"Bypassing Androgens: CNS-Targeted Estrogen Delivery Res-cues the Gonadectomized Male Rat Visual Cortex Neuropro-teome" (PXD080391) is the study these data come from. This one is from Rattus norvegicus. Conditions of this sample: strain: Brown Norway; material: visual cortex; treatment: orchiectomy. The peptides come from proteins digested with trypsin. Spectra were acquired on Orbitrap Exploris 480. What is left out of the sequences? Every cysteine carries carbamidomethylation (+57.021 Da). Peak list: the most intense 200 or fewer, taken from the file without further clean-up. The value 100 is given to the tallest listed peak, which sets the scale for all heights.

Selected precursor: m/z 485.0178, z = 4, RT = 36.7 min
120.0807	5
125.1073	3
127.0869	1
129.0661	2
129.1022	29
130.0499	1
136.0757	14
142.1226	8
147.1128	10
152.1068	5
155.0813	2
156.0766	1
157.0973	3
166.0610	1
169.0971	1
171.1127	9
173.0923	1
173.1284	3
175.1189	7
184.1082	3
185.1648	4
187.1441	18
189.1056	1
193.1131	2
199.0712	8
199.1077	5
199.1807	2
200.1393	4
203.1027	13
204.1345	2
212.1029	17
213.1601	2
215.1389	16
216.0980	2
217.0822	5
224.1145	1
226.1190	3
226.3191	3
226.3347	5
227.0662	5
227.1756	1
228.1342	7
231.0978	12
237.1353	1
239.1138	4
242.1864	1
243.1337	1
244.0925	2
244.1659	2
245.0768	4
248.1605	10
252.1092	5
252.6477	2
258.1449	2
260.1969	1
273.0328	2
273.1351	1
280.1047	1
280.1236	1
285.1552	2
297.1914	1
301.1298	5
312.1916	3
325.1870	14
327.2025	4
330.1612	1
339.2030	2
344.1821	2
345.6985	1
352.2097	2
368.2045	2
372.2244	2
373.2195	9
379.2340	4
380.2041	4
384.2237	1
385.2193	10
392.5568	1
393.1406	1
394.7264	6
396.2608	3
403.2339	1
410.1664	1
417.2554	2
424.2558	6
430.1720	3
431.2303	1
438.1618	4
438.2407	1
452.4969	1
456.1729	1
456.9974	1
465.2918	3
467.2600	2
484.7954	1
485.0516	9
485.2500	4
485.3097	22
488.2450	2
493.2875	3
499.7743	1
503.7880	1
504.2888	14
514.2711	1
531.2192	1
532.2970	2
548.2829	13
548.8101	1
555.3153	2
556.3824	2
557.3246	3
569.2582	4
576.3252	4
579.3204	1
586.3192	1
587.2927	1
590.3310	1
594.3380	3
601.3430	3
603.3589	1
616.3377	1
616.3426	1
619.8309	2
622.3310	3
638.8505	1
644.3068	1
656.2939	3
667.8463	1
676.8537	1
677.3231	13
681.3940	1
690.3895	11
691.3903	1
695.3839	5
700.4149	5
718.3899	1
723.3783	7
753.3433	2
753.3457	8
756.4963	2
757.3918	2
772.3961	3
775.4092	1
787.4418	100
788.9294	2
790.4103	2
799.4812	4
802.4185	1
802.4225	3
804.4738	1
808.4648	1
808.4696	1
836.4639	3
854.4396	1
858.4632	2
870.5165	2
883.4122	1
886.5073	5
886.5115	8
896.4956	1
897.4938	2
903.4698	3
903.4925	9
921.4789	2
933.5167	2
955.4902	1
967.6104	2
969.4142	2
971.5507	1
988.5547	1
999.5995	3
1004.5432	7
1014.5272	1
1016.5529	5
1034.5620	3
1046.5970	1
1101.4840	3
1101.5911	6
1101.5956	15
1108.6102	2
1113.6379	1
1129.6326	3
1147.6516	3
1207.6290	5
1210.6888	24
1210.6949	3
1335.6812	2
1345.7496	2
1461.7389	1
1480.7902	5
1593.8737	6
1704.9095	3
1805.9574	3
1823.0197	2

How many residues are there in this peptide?
Residues: 16.

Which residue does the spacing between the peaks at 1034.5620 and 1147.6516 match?
Observed difference: 113.0896. Matching residue: leucine or isoleucine (L/I). Residue mass: 113.0841.

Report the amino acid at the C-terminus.
It is lysine (K).

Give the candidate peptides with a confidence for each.
LTEIKNHPTLIEYHTK (confidence 0.99)

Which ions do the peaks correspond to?
129.1022 (y1-H2O), 187.1441 (a2), 215.1389 (b2), 1101.5956 (y9), 136.0757 (imm. Y), 548.2829 (y4), 677.3231 (y5), 385.2193 (y3), 248.1605 (y2), 147.1128 (y1), 903.4925 (y7), 1004.5432 (y8), 1593.8737 (y13), 1016.5529 (b9-H2O), 1480.7902 (y12), 695.3839 (b12(2+)), 380.2041 (internal-KNH), 493.2875 (internal-IKNH), 312.1916 (internal-PTL), 430.1720 (internal-EYH), 836.4639 (b7), 1704.9095 (y14-H2O), 772.3961 (y6-H2O), 184.1082 (y3-H2O(2+)), 1805.9574 (y15-H2O), 1129.6326 (b10-H2O), 1034.5620 (b9), 1147.6516 (b10), 344.1821 (b3), 788.9294 (y13-NH3(2+)), 1335.6812 (y11-NH3), 790.4103 (y6), 193.1131 (y3(2+)), 619.8309 (y10(2+)), 933.5167 (b8), 467.2600 (b8(2+)), 676.8537 (y11(2+)), 531.2192 (internal-EYHT), 330.1612 (y5-H2O(2+)), 667.8463 (y11-H2O(2+)), 681.3940 (b6-H2O), 808.4696 (a7)
Likely co-fragmented peptide: EDPNLVPSVSNKR (3+), giving 175.1189 (y1), 245.0768 (b2), 417.2554 (y3), 456.1729 (b4), 504.2888 (y4), 569.2582 (b5), 603.3589 (y5), 690.3895 (y6), 787.4418 (y7), 886.5115 (y8), 999.5995 (y9), 1113.6379 (y10), 1210.6888 (y11)